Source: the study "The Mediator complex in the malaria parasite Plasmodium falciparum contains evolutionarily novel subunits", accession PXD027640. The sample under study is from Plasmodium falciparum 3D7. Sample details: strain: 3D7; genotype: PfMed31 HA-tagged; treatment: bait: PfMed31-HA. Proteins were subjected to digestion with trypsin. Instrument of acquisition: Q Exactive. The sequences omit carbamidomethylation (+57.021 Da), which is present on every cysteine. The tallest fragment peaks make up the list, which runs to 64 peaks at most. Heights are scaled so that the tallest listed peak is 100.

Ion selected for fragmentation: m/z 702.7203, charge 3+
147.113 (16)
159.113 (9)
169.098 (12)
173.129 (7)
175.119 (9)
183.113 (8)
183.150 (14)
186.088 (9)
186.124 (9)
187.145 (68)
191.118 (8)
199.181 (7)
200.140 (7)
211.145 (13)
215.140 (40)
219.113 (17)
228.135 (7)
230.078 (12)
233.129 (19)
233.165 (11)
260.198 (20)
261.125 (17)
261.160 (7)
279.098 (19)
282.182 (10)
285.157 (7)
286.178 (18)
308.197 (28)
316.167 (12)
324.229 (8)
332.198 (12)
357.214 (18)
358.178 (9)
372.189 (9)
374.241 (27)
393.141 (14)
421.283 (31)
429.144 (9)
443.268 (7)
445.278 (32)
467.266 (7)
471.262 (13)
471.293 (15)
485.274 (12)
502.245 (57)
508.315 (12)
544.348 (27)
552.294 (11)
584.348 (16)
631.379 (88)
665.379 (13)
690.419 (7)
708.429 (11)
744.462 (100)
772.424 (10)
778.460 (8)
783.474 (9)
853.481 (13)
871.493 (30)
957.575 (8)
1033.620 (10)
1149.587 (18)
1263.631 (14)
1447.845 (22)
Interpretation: YPPILSTVYDNVISVANLK
Posterior probability: 99%
PTMs: none
Chemical formula: C98H156N22O29
Share of listed intensity explained: 60%
Cleavages seen: 15 of 18
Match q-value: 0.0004
Taxon: Plasmodium falciparum
Interpreted peaks: y7 (744.462) | y6 (631.379) | y4 (445.278) | int. PPIL (421.283) | b8 (871.493) | int. PPI (308.197) | y5 (544.348) | y3 (374.241) | y2 (260.198) | int. YD (279.098) | a2 (233.129) | b10 (1149.587) | y3-NH3 (357.214) | b2 (261.125) | y1 (147.113) | b5 (584.348) | int. PI-CO (183.150) | b11 (1263.631) | int. YDN (393.141) | b8-H2O (853.481) | b4 (471.262) | int. PI (211.145) | int. DN (230.078) | int. PPILS (508.315) | b7 (772.424) | int. AN (186.088) | int. SVAN (372.189) | b3 (358.178) | y9 (957.575) | int. PIL (324.229) | int. NL (228.135) | int. VAN (285.157) | int. NL-CO (200.140) | a4 (443.268)